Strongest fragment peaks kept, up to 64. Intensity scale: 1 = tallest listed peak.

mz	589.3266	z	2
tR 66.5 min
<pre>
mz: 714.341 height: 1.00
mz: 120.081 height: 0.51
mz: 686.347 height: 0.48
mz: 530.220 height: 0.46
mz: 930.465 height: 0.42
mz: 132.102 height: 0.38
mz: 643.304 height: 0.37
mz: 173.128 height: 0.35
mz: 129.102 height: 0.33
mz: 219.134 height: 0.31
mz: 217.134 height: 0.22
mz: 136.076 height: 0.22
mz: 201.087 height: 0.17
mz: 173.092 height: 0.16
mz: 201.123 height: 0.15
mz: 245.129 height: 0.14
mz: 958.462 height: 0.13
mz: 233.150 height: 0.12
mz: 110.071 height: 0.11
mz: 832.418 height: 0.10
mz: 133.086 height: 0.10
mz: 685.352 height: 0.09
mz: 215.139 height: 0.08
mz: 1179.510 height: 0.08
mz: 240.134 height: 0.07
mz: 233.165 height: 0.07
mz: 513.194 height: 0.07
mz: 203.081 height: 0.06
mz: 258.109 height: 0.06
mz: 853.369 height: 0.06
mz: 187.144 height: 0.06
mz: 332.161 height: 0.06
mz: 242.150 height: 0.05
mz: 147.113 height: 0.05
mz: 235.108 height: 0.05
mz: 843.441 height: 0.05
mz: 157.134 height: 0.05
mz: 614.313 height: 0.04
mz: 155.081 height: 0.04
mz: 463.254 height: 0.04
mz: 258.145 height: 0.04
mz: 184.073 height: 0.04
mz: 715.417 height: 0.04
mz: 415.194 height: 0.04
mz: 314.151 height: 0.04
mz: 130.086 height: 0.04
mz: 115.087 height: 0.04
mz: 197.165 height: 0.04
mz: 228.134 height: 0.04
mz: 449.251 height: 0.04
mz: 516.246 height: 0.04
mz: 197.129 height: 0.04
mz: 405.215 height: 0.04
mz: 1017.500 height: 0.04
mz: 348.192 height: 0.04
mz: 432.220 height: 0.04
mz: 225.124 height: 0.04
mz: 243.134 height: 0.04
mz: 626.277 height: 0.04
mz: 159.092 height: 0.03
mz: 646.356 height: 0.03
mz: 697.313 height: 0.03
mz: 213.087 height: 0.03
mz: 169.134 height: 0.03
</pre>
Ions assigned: y1 132.10, y2 233.15, b2 258.15, b5 614.31, b6 685.35, b7 832.42, y2-H2O 215.14, b2-H2O 240.13, imm(F) 120.08
Peptide: KEVQEAFLTL
Match confidence: very strong
Chemical formula: C54H88N12O17
Monoisotopic mass: 1176.6390 Da
Precursor mass error: -0.3 ppm
Explained intensity: 17%
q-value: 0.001
Protein match: Alpha-ketoglutarate-dependent dioxygenase FTO (FTO, Q9C0B1)
Location: 63-72
Neutral mass: 1176.639 Da
Order not fixed by the main ion series: K1-E2, V3-E5
Probably mixed in: REEDLAPFSL [z=2] - y2 219.13, b3 415.19, y4 463.25, b4 530.22, b5 643.30, b6 714.34, b8 958.46

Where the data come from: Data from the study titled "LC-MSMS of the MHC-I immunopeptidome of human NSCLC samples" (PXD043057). Sample organism: Homo sapiens. Recorded for this sample: material: lung tumor tissue; clinical group: non-small cell lung carcinoma; extract: MHC class I immunoprecipitation (W6/32), eluted peptides. No protease was used to prepare these peptides. Note that the instrument was orbitrap.